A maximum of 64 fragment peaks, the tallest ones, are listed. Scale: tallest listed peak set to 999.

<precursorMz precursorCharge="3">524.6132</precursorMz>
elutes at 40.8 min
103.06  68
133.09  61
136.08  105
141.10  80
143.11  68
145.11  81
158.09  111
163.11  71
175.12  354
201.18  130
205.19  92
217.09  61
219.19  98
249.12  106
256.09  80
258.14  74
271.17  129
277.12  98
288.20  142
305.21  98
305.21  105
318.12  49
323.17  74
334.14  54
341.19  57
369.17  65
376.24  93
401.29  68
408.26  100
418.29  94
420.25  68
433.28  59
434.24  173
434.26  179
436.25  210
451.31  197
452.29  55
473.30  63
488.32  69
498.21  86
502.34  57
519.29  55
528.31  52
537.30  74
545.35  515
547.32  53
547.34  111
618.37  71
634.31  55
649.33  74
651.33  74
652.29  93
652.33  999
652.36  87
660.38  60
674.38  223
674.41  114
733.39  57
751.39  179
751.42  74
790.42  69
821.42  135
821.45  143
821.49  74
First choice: [iTRAQ8plex]-MTDVFEGSIIR, almost certain
PTMs: an iTRAQ 8-plex tag on the N-terminus; Formula: C62[13C]7H114N17[15N]O21S; Mass error: -9.8 ppm; Share of listed intensity explained: 51%; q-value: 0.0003; Species: Felis catus; Observed mass: 1570.818 Da; Order not shown by the fragments: none
Assigned peaks:
b3 652.33
y5 545.35
y1 175.12
y6 674.38
b1 436.25
b4 751.39
y7 821.45
y2 288.20
y2-NH3 271.17
y1-NH3 158.09
int(FE-CO) 249.12
whole tag 305.21
a1 408.26
int(FE) 277.12
b2 537.30
y4 488.32
y3 401.29
b4-H2O 733.39
b3-H2O 634.31
b2-H2O 519.29
y5-NH3 528.31

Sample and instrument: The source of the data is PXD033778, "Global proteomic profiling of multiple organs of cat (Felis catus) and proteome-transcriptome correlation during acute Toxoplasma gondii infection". Species: Felis catus. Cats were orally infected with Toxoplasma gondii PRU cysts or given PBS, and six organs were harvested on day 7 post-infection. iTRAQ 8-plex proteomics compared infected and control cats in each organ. Conditions of this sample: time: 7 days post-infection. Digestion was done with trypsin. Run on TripleTOF 5600.